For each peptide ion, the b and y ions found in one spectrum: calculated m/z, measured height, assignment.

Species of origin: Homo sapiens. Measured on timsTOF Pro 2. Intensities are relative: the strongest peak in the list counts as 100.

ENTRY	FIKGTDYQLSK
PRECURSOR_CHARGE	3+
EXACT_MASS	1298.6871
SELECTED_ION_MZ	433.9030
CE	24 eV
1. 347.2289=57 = y3
2. 475.2875=100 = y4
3. 520.2745=13 = y9^2+
4. 547.3239=83 = b5
5. 638.3508=41 = y5
6. 662.3508=77 = b6
7. 825.4141=63 = b7
8. 854.4254=58 = y7
9. 953.4727=81 = b8

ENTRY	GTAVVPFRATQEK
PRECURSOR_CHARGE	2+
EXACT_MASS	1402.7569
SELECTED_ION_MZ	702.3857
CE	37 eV
1. 230.1135=32 = b3
2. 329.1819=44 = b4
3. 428.2504=6 = b5
4. 732.3999=34 = y6
5. 879.4683=19 = y7
6. 899.5098=25 = b9
7. 976.5211=100 = y8
8. 1075.5895=13 = y9
9. 1128.6160=27 = b11
10. 1174.6578=28 = y10
11. 1257.6586=19 = b12

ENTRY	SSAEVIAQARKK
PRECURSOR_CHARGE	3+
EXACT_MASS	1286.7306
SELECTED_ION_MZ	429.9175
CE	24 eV
1. 246.1084=56 = b3
2. 351.2245=75 = y6^2+
3. 375.1510=52 = b4
4. 407.7665=46 = y7^2+
5. 457.3007=100 = y8^2+
6. 474.2195=45 = b5
7. 502.3460=66 = y4
8. 521.8220=59 = y9^2+
9. 557.3406=63 = y10^2+
10. 600.8566=56 = y11^2+
11. 630.4045=41 = y5
12. 701.4417=64 = y6
13. 814.5258=56 = y7
14. 913.5942=39 = y8

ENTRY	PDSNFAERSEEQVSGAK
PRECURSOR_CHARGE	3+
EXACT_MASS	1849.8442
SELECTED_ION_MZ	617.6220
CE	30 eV
1. 414.1619=30 = b4
2. 545.7780=56 = y10^2+
3. 561.2303=29 = b5
4. 610.2993=57 = y11^2+
5. 631.7678=59 = b11^2+
6. 645.8179=28 = y12^2+
7. 719.3521=62 = y13^2+
8. 745.3313=55 = b13^2+
9. 761.3101=72 = b7
10. 776.3735=90 = y14^2+
11. 788.8474=59 = b14^2+
12. 819.8895=69 = y15^2+
13. 847.4156=41 = y8
14. 877.4030=100 = y16^2+
15. 1262.5284=25 = b11

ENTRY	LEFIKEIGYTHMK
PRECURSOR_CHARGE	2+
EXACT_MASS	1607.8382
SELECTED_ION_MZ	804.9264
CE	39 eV
1. 278.1533=68 = y2
2. 390.2024=36 = b3
3. 415.2122=83 = y3
4. 516.2599=63 = y4
5. 679.3232=50 = y5
6. 736.3447=23 = y6
7. 760.4240=88 = b6
8. 849.4287=48 = y7
9. 873.5081=100 = b7
10. 930.5295=15 = b8
11. 978.4713=18 = y8
12. 1093.5928=52 = b9
13. 1106.5663=20 = y9

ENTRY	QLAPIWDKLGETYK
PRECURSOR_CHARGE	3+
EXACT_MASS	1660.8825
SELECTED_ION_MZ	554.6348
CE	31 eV
1. 310.1761=59 = y2
2. 313.1870=76 = b3
3. 411.2238=43 = y3
4. 419.7371=59 = y7^2+
5. 523.3239=28 = b5
6. 570.2902=64 = y9^2+
7. 597.2878=41 = y5
8. 626.8323=97 = y10^2+
9. 675.3586=100 = y11^2+
10. 676.8641=46 = b12^2+
11. 709.4032=22 = b6
12. 710.3719=94 = y6
13. 710.8772=51 = y12^2+
14. 758.3958=31 = b13^2+
15. 838.4669=41 = y7
16. 952.5251=28 = b8
17. 953.4938=68 = y8
18. 1139.5731=50 = y9
19. 1252.6572=34 = y10

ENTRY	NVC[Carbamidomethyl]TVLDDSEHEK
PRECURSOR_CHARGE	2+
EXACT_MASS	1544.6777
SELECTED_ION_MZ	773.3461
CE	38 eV
1. 374.1493=100 = b3
2. 413.2143=89 = y3
3. 475.1970=42 = b4
4. 744.3159=60 = y6
5. 859.3428=62 = y7
6. 972.4269=47 = y8
7. 1071.4952=67 = y9

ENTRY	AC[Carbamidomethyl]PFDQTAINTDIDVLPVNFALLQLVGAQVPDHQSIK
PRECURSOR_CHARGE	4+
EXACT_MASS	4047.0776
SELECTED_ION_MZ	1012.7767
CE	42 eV
1. 232.0750=36 = b2
2. 329.1278=75 = b3
3. 347.2289=78 = y3
4. 475.2875=100 = y4
5. 591.2231=81 = b5
6. 719.2817=93 = b6
7. 891.3665=67 = b8
8. 909.0176=65 = y17^2+
9. 1004.4506=45 = b9
10. 1039.5732=79 = y19^2+
11. 1051.5531=96 = y9
12. 1089.1075=46 = y20^2+
13. 1122.5902=51 = y10
14. 1137.6339=100 = y21^2+
15. 1179.6117=82 = y11
16. 1194.1759=66 = y22^2+
17. 1278.6801=62 = y12
18. 1334.5681=60 = b12
19. 1447.6522=46 = b13
20. 1465.8030=96 = y27^2+
21. 1562.6792=70 = b14

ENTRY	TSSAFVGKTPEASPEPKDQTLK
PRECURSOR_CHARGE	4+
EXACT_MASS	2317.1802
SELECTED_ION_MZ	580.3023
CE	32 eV
1. 415.2425=60 = y7^2+
2. 479.7638=33 = y8^2+
3. 489.3031=28 = y4
4. 494.2245=19 = b5
5. 528.2902=25 = y9^2+
6. 571.8062=47 = y10^2+
7. 593.2930=29 = b6
8. 604.3301=30 = y5
9. 607.3248=38 = y11^2+
10. 671.8461=73 = y12^2+
11. 720.3724=70 = y13^2+
12. 732.4250=35 = y6
13. 770.8963=41 = y14^2+
14. 778.4094=14 = b8
15. 829.4778=100 = y7
16. 834.9438=34 = y15^2+
17. 863.4545=84 = y16^2+
18. 879.4570=20 = b9
19. 958.5204=32 = y8
20. 986.5229=43 = y18^2+
21. 1055.5731=42 = y9
22. 1142.6052=26 = y10
23. 1263.6216=21 = b13
24. 1342.6849=27 = y12
25. 1439.7377=13 = y13
26. 1540.7853=9 = y14

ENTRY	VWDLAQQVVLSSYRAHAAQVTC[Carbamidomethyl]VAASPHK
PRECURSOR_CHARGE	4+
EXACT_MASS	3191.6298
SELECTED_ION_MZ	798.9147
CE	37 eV
1. 270.1505=40 = y5^2+
2. 284.1717=86 = y2
3. 286.1550=40 = b2
4. 381.2245=88 = y3
5. 401.1819=100 = b3
6. 435.2185=63 = y8^2+
7. 468.2565=41 = y4
8. 485.7424=45 = y9^2+
9. 514.2660=64 = b4
10. 539.2936=35 = y5
11. 585.3031=39 = b5
12. 599.3058=19 = y11^2+
13. 610.3307=38 = y6
14. 670.3430=53 = y13^2+
15. 709.3992=30 = y7
16. 738.8724=21 = y14^2+
17. 774.3910=52 = y15^2+
18. 869.4298=23 = y8
19. 927.4865=47 = b16^2+
20. 933.9732=41 = y17^2+
21. 940.4887=36 = b8
22. 963.0051=33 = b17^2+
23. 970.4775=19 = y9
24. 977.4893=24 = y18^2+
25. 998.5236=50 = b18^2+
26. 1021.0052=55 = y19^2+
27. 1039.5571=34 = b9
28. 1062.5529=37 = b19^2+
29. 1069.5459=31 = y10
30. 1077.5472=33 = y20^2+
31. 1112.0870=51 = b20^2+
32. 1127.0815=58 = y21^2+
33. 1176.6157=27 = y22^2+
34. 1239.6732=22 = b11
35. 1240.6450=37 = y23^2+
36. 1242.6262=34 = b22^2+
37. 1268.6416=33 = y12